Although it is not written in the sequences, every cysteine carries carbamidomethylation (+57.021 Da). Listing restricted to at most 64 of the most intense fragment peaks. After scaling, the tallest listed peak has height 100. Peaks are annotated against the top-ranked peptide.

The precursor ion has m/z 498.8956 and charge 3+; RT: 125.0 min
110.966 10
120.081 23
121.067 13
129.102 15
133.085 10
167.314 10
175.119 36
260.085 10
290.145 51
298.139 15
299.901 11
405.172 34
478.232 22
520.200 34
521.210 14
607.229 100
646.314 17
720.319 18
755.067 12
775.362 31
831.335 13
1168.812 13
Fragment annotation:
  120.081 immonium F
  175.119 y1
  290.145 y2
  298.139 int PAE
  405.172 y3
  478.232 b4
  520.200 y4
  607.229 y5
  646.314 b6
  720.319 y6
  775.362 b7
  831.335 y7-H2O
Proposed sequence: SKDFPAEISDDDR, 99%
Modified residues: none | Elemental formula: C62H95N17O26 | Monoisotopic mass: 1493.6634 Da | Cleavages seen: 8 of 12 | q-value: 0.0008 | Protein: Uncharacterized protein (AWC38_SpisGene4534, A0A2B4SQ90) | Residues: 226-238 | Protein's organism: Stylophora pistillata | Measured neutral mass: 1493.665 Da

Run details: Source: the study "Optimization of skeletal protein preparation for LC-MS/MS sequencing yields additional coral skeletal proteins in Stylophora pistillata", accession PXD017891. In terms of species, the sample is from Stylophora pistillata. The study tested four post-extraction purification protocols for proteins from cleaned, acid-decalcified coral skeleton (two centrifugal ultrafiltration protocols and two acetone precipitation protocols). The aim was to define a comprehensive skeletal proteome. Water-soluble and water-insoluble organic matrix fractions were analysed separately for each protocol, all from one colony. The sample: material: skeleton organic matrix; extract: water-insoluble organic matrix (ISOM). Digest: trypsin. The mass spectrometer was Orbitrap Fusion Lumos.